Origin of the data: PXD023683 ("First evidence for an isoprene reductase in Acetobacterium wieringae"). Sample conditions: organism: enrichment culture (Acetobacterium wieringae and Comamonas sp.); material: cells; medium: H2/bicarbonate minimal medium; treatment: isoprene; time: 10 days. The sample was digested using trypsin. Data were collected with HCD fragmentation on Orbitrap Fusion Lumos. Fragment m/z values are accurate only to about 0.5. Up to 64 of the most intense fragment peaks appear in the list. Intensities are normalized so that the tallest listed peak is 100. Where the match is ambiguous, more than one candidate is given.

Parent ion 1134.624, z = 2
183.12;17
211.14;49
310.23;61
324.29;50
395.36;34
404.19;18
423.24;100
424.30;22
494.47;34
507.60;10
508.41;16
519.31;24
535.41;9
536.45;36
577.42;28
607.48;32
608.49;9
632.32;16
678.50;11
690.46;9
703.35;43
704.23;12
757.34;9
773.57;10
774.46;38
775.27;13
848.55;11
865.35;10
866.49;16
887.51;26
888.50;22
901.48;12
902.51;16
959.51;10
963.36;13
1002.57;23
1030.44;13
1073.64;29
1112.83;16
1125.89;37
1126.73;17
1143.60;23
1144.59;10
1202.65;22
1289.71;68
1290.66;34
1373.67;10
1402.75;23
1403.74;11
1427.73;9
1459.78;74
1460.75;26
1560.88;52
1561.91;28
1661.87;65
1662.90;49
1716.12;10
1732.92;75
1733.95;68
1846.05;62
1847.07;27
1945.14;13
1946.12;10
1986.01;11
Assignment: IPIVIATTGLSEADLAAIDEGAK
Probability correct: 0.99
Modified residues: none
Formula: C100H170N24O35
Monoisotopic mass: 2267.2260 Da
Intensity explained: 78%
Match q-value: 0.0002
Fragment ions:
- a2, 183.12
- b2, 211.14
- b3, 324.29
- a4, 395.36
- y4, 404.19
- b4, 423.24
- b4 iso1, 424.30
- a5, 508.41
- y5, 519.31
- b5, 536.45
- b6, 607.48
- b6 iso1, 608.49
- y6, 632.32
- b7-H2O, 690.46
- y7, 703.35
- y7 iso1, 704.23
- y8-NH3, 757.34
- y8, 774.46
- y8 iso1, 775.27
- b9-H2O, 848.55
- b9, 866.49
- y9, 887.51
- y10, 1002.57
- y11, 1073.64
- p-H2O++, 1125.89
- y12, 1202.65
- y13, 1289.71
- y13 iso1, 1290.66
- y14, 1402.75
- y14 iso1, 1403.74
- y15, 1459.78
- y15 iso1, 1460.75
- y16, 1560.88
- y16 iso1, 1561.91
- y17, 1661.87
- y17 iso1, 1662.90
- y18, 1732.92
- y18 iso1, 1733.95
- y19, 1846.05
- y20, 1945.14
- y20 iso1, 1946.12